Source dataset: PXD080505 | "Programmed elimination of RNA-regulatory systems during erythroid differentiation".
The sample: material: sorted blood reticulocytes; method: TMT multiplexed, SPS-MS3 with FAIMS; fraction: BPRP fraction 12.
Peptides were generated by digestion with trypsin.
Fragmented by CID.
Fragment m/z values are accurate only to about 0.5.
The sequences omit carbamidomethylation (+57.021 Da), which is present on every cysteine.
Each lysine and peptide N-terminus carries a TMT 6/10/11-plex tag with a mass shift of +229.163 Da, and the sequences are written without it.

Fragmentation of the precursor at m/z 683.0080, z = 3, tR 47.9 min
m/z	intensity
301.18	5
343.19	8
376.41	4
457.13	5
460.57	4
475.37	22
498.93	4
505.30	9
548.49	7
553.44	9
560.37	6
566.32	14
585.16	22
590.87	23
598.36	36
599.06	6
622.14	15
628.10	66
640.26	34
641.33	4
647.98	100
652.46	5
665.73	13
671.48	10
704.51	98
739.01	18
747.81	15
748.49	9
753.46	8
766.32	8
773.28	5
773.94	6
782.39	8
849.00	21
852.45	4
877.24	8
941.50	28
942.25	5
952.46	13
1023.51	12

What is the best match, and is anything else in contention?
GHSHFVSDVVISSDGQF
Match confidence: 0.99

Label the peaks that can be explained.
y5 = 553.44, b9++ = 598.36, b16+++ = 628.10, y6 = 640.26, y6 M+1 = 641.33, b10++ = 647.98, b11++ = 704.51, b12-H2O++ = 739.01, b12++ = 747.81, y7 = 753.46, b13-H2O++ = 782.39, b14++ = 849.00, y8 = 852.45, b16++ = 941.50